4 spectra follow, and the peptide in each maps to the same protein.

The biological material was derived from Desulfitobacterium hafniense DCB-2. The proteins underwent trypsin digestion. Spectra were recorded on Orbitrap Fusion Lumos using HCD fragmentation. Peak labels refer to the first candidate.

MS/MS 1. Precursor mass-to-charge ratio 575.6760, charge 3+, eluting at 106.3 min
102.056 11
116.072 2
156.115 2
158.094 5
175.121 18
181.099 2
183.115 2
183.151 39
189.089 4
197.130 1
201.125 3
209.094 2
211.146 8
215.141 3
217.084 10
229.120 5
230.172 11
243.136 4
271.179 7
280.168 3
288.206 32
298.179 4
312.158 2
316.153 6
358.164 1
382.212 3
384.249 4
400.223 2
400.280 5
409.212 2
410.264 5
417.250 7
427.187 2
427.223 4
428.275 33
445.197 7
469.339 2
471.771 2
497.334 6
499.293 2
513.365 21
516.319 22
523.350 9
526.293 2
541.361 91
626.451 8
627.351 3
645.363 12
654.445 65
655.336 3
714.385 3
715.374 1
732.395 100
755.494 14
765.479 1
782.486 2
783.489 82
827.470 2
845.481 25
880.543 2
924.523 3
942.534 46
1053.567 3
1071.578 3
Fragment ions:
102.056  immonium E
158.094  y1-NH3
175.121  y1
183.115  int(IS-H2O)
183.151  int(PI-CO)
189.089  int(SE-CO)
197.130  int(TL-H2O)
201.125  int(IS)
211.146  int(PI)
215.141  int(TL)
217.084  int(SE)
229.120  int(EV)
230.172  intact tag
243.136  int(LE)
271.179  y2-NH3
280.168  int(PIS-H2O)
288.206  y2
298.179  int(PIS)
316.153  int(SEV)
358.164  int(EVE)
400.223  y3-NH3
400.280  a2
410.264  b2-H2O
417.250  y3
427.223  int(EPIS)
428.275  b2
445.197  int(SEVE)
471.771  y8(2+)
499.293  y4-NH3
513.365  a3
516.319  y4
523.350  b3-H2O
526.293  int(PISEV)
541.361  b3
626.451  a4
627.351  y5-H2O
645.363  y5
654.445  b4
655.336  int(PISEVE)
714.385  y6-H2O
715.374  y6-NH3
732.395  y6
755.494  a5
765.479  b5-H2O
783.489  b5
827.470  y7-H2O
845.481  y7
880.543  b6
924.523  y8-H2O
942.534  y8
1053.567  y9-H2O
1071.578  y9
What it could be:
#1 (+229.16)-PTLLEPISEVEIR (99%)

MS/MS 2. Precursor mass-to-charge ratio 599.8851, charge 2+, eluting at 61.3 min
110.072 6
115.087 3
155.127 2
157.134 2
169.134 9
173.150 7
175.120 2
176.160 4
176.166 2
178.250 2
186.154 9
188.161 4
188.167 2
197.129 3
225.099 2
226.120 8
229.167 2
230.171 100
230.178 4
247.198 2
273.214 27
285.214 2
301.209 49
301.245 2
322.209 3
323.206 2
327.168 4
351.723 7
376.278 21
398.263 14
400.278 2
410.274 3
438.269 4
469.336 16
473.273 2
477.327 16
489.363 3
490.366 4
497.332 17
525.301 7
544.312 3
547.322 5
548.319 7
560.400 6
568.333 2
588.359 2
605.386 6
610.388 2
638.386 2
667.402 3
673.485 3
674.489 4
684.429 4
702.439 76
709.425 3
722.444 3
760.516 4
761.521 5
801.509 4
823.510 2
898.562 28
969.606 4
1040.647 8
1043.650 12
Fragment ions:
169.134  int(PV-CO)
197.129  int(PV)
226.120  int(PQ)
230.171  intact tag
273.214  a1
301.209  b1
327.168  int(PQT)
351.723  y4(2+)
376.278  y1
398.263  b2
469.336  a3
477.327  y2
497.332  b3
588.359  y3-NH3
605.386  y3
684.429  y4-H2O
702.439  y4
722.444  b5
801.509  y5
898.562  y6
What it could be:
#1 (+229.16)-APVPQTK(+229.16) (99%)

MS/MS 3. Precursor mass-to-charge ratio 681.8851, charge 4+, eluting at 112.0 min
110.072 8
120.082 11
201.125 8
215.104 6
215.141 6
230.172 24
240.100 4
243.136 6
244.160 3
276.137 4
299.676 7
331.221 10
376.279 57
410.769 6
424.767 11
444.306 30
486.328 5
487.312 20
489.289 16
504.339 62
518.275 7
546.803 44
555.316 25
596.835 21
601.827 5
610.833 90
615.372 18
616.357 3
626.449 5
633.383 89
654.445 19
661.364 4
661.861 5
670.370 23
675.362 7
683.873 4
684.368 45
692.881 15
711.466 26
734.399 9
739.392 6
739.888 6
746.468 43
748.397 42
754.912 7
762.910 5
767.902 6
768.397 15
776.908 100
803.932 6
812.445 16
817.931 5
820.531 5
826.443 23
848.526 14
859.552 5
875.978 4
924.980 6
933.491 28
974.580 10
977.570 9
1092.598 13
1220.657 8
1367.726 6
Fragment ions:
110.072  immonium H
120.082  immonium F
215.104  int(VD)
215.141  int(IE-CO)
230.172  intact tag
243.136  int(IE)
244.160  y2-NH3(2+)
276.137  int(QF)
331.221  b1
376.279  y1
424.767  b6(2+)
444.306  b2
486.328  y2-H2O
487.312  y2-NH3
489.289  b7(2+)
504.339  y2
546.803  b8(2+)
601.827  b9-H2O(2+)
610.833  b9(2+)
615.372  y9(2+)
616.357  y3-NH3
626.449  a4
633.383  y3
654.445  b4
675.362  b10-H2O(2+)
684.368  b10(2+)
711.466  b5
739.392  b11-H2O(2+)
739.888  b11-NH3(2+)
746.468  y4
748.397  b11(2+)
767.902  b12-H2O(2+)
768.397  b12-NH3(2+)
776.908  b12(2+)
817.931  b13-NH3(2+)
820.531  a6
826.443  b13(2+)
848.526  b6
859.552  y5
875.978  b14(2+)
924.980  b15-NH3(2+)
933.491  b15(2+)
974.580  y6
977.570  b7
1092.598  b8
1220.657  b9
1367.726  b10
What it could be:
#1 (+229.16)-TLPIGHEDQFQGVVDIIEQK(+229.16) (99%)

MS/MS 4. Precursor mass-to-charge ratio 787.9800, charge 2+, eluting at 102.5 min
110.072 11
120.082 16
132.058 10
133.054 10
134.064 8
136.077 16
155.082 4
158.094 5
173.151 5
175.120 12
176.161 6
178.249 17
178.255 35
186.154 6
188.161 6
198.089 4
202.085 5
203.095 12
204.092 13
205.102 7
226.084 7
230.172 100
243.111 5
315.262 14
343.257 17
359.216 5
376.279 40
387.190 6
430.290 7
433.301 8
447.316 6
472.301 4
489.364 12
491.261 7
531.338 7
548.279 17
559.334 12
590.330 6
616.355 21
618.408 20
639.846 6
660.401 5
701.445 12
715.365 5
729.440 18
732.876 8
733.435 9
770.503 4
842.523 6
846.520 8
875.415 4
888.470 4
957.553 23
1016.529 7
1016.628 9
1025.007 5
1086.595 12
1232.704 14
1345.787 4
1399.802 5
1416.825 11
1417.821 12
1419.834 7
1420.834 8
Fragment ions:
230.172  intact tag
315.262  a1
343.257  b1
376.279  y1
387.190  int(SEGI)
430.290  b2
489.364  y2
531.338  a3
559.334  b3
616.355  b4
618.408  y3
701.445  a5
729.440  b5
733.435  y4
842.523  b6
846.520  y5
957.553  b7
1016.628  y7
1086.595  b8
1232.704  y9
What it could be:
#1 (+229.16)-ISEGIIN(+0.98)ELK(+229.16) (99%)

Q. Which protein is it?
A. Elongation factor G (Dhaf_2972, B8FYS2).

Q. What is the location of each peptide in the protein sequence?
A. TLPIGHEDQFQGVVDIIEQK (163-182), APVPQTK (278-284), PTLLEPISEVEIR (575-587), ISEGIINELK (659-668).

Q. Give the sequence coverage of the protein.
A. Covered: 50 of 673 residues = 7%.